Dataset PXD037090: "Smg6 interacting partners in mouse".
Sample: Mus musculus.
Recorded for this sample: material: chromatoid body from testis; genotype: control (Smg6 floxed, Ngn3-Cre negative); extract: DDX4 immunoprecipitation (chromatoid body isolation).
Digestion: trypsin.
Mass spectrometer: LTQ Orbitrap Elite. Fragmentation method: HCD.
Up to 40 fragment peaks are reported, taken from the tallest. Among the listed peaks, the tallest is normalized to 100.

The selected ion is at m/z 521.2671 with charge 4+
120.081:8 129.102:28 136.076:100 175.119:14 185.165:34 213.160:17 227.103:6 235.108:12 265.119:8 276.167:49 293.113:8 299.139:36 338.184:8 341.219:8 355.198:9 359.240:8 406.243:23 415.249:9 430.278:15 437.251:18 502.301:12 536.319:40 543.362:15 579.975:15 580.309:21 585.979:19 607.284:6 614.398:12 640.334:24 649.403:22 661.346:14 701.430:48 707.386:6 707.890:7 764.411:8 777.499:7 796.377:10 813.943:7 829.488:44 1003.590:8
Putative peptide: YYEVNHC[Carbamidomethyl]LPEKIVVYR
Assignment confidence: very high, 99%
Modified residues: carbamidomethylation on C7
Elemental formula: C96H144N24O26S
Error: -0.5 ppm
Share of listed intensity explained: 55%
Protein's organism: Mus musculus
Marked peaks: 136.08 imm. Y | 536.32 y(4) | 299.14 a(2) | 185.17 internal IV-CO | 640.33 y(15)^3+ | 649.40 y(5) | 585.98 y(14)^3+ | 437.25 y(3) | 213.16 internal IV | 175.12 y(1) | 502.30 y(8)^2+ | 355.20 internal PEK | 293.11 internal YE | 338.18 y(2) | 764.41 y(12)^2+ | 1003.59 y(8) | 265.12 internal YE-CO | 813.94 y(13)^2+ | 707.89 y(11)^2+ M+1 | 777.50 y(6) | 707.39 y(11)^2+ | 227.10 internal PE